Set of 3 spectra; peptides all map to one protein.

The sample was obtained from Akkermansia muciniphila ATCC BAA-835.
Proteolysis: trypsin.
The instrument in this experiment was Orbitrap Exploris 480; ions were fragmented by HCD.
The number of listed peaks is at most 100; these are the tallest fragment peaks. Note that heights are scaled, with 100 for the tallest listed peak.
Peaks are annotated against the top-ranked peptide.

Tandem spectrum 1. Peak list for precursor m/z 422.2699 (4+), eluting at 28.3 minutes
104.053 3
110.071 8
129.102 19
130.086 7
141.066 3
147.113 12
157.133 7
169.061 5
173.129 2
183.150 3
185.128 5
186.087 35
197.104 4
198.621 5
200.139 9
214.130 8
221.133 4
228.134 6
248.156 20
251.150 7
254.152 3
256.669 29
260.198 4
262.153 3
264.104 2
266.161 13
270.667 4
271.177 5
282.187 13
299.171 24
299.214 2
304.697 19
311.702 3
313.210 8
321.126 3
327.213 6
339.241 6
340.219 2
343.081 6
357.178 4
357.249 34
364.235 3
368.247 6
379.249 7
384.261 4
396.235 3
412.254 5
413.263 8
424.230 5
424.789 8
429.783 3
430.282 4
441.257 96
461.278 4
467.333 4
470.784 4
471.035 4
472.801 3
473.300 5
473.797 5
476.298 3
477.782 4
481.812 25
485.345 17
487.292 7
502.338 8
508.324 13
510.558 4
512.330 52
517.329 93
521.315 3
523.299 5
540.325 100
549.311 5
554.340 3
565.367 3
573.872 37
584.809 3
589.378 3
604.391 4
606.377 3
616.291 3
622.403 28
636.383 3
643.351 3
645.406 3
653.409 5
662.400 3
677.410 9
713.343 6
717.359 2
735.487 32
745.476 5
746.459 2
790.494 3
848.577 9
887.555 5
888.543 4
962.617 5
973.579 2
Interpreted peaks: 147.113 = y1 +K | 260.198 = y2 +L | 357.249 = y3 +P | 485.345 = y4 +K | 622.403 = y5 +H | 311.702 = y5++ | 735.487 = y6 +L | 368.247 = y6++ | 848.577 = y7 +I | 424.789 = y7++ | 962.617 = y8 +N | 481.812 = y8++ | 517.329 = y9++ +A | 573.872 = y10++ +L | 214.130 = b2 +GR | 327.213 = b3 +L | 441.257 = b4 +N | 221.133 = b4++ | 540.325 = b5 +V | 270.667 = b5++ | 653.409 = b6 +L | 129.102 = y1-H2O | 130.086 = y1-NH3 | 339.241 = y3-H2O | 340.219 = y3-NH3 | 467.333 = y4-H2O | 473.300 = y8-NH3++ | 197.104 = b2-NH3 | 424.230 = b4-NH3 | 523.299 = b5-NH3 | 262.153 = b5-NH3++ | 636.383 = b6-NH3 | 413.263 = a4 | 512.330 = a5 | 157.133 = internal LA-CO | 185.128 = internal LA | 186.087 = internal AN | 200.139 = internal LN-CO | 228.134 = internal LN | 251.150 = internal LH | 266.161 = internal HK | 299.171 = internal LAN | 364.235 = internal ILH | 412.254 = internal LANI | 476.298 = internal LHKP | 110.071 = imm H | 473.797 = y8-NH3++ iso1
Leading candidate: GRLNVLANILHKPLK
Confidence: confident, 99%

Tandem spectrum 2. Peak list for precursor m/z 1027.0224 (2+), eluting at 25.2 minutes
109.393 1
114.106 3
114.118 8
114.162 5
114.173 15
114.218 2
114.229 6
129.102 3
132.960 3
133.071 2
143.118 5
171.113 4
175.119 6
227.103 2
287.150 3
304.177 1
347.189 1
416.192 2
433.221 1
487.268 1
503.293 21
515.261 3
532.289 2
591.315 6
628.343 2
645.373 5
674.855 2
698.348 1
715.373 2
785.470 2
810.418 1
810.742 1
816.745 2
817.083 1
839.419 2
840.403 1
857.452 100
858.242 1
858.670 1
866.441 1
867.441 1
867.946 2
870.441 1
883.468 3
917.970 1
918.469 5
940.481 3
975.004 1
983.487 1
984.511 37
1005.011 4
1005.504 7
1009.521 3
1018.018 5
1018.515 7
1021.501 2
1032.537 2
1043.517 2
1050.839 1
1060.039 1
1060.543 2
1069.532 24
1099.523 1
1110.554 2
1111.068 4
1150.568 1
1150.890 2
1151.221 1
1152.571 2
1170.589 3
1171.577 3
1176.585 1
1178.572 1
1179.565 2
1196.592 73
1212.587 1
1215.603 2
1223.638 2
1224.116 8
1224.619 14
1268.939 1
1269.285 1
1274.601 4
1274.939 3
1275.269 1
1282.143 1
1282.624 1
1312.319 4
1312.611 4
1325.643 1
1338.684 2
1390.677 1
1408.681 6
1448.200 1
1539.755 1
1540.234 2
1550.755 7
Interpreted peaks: 175.119 = y1 +R | 503.293 = y4 +QVT | 715.373 = y6 +PD | 883.468 = y8 +PA | 984.511 = y9 +T | 1196.592 = y11 +PD | 1408.681 = y13 +PD | 304.177 = b2 +FR | 433.221 = b3 +E | 532.289 = b4 +V | 645.373 = b5 +L | 857.452 = b7 +PD | 1069.532 = b9 +PD | 1170.589 = b10 +T | 1338.684 = b12 +PA | 1550.755 = b14 +PD | 698.348 = y6-NH3 | 866.441 = y8-NH3 | 1178.572 = y11-H2O | 1179.565 = y11-NH3 | 1390.677 = y13-H2O | 287.150 = b2-NH3 | 416.192 = b3-NH3 | 515.261 = b4-NH3 | 628.343 = b5-NH3 | 1152.571 = b10-H2O | 1018.018 = precursor-H2O++ | 1018.515 = precursor-NH3++
Leading candidate: FREVLPDPDTPAPDQVTR
Confidence: confident, 99%

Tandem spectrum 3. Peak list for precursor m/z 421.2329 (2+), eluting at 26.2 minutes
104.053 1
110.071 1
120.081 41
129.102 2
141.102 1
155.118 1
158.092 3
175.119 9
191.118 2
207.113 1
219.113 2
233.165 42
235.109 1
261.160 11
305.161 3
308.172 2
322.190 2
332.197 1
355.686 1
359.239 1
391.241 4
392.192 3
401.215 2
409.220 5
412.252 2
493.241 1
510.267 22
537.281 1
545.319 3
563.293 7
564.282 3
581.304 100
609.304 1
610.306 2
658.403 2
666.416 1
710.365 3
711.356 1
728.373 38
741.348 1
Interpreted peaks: 175.119 = y1 +R | 322.190 = y2 +F | 409.220 = y3 +S | 510.267 = y4 +T | 581.304 = y5 +A | 728.373 = y6 +F | 261.160 = b2 +LF | 332.197 = b3 +A | 158.092 = y1-NH3 | 305.161 = y2-NH3 | 392.192 = y3-NH3 | 493.241 = y4-NH3 | 563.293 = y5-H2O | 564.282 = y5-NH3 | 710.365 = y6-H2O | 355.686 = y6-H2O++ | 233.165 = a2 | 191.118 = internal FA-CO | 207.113 = internal SF-CO | 219.113 = internal FA | 235.109 = internal SF | 120.081 = imm F
Leading candidate: LFATSFR
Confidence: confident, 99%

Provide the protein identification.
oxoglutarate dehydrogenase (succinyl-transferring) (Amuc_1693, B2UM67).

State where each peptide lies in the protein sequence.
GRLNVLANILHKPLK (245-259), FREVLPDPDTPAPDQVTR (786-803), LFATSFR (879-885).

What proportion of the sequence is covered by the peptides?
4% of the sequence (40 out of 921 residues).